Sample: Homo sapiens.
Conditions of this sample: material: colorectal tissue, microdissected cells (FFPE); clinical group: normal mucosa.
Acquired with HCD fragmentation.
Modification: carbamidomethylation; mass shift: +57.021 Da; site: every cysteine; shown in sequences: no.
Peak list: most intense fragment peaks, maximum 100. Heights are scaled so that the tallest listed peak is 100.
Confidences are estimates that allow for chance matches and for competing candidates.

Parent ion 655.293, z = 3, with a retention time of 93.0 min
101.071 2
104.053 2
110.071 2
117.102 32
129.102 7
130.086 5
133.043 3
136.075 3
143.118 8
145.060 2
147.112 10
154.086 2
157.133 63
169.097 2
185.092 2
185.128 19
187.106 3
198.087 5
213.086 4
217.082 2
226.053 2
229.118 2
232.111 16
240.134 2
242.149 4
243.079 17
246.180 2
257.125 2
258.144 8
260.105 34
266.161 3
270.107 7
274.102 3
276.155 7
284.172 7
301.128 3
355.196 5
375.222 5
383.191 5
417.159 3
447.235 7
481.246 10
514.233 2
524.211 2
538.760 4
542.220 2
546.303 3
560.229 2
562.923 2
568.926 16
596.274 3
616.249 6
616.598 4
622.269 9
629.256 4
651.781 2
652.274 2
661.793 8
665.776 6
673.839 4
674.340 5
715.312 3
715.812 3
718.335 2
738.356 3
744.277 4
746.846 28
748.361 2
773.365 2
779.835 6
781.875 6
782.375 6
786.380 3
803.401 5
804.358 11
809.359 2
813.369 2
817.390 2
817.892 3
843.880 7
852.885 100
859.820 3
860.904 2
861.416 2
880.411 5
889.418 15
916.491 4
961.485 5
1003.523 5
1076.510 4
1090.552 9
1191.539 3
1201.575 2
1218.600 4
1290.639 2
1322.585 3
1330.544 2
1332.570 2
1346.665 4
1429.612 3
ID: VCPDGLMDDGRGGCVVEK
Estimated confidence: 0.99
PTMs: only the fixed ones
Calculated monoisotopic mass: 1962.8598 Da
Matched intensity: 50%
Cleavages seen: 14 of 17
Source protein: Mucin-2 (MUC2, Q02817)
Protein positions: 801-818
Taxon: Homo sapiens
Measured neutral mass: 1962.857 Da
Order not fixed by the main ion series: G10-R11, C14-V15
Labelled peaks: 104.053 (imm(M)), 129.102 (y1-H2O), 130.086 (y1-NH3), 133.043 (imm(C(cam))), 147.112 (y1), 185.092 (int PD-CO), 213.086 (int PD), 229.118 (int VE), 232.111 (a2), 258.144 (y2-H2O), 260.105 (b2), 270.107 (int PDG), 276.155 (y2), 375.222 (y3), 383.191 (int PDGL), 481.246 (y9++), 514.233 (int PDGLM), 538.760 (y10++), 568.926 (y16+++), 596.274 (y11++), 622.269 (y17+++), 629.256 (int PDGLMD), 661.793 (y12++), 665.776 (b13++), 718.335 (y13++), 746.846 (y14++), 748.361 (y7), 804.358 (y15++), 843.880 (y16-H2O++), 852.885 (y16++), 961.485 (y9), 1076.510 (y10), 1191.539 (y11), 1322.585 (y12), 1330.544 (b13)